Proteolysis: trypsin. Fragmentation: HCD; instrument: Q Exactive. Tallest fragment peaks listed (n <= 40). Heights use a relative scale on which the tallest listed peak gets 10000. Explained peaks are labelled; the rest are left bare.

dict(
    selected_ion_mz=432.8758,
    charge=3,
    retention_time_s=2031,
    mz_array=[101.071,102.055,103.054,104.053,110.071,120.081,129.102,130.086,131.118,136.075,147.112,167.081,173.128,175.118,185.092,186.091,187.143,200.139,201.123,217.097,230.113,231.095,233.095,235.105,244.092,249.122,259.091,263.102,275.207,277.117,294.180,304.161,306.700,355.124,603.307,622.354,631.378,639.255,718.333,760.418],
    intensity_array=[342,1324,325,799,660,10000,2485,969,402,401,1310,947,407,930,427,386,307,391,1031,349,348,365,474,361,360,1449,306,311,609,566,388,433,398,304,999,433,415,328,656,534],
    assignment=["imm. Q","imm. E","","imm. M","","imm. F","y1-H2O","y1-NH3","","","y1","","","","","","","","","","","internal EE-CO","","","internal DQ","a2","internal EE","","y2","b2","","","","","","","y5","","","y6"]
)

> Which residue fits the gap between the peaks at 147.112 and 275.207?
Gap of 128.095 observed, consistent with residue mass 128.095 for lysine (K).

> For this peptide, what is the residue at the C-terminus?
Lysine [K].

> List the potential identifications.
  FEEMEDQLKK, probability 0.99

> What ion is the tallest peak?
At m/z 120.081 the ion is imm. F, which denotes the immonium ion of phenylalanine.

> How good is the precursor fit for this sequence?
The calculated m/z comes out at 432.8762, for an error of -0.9 ppm.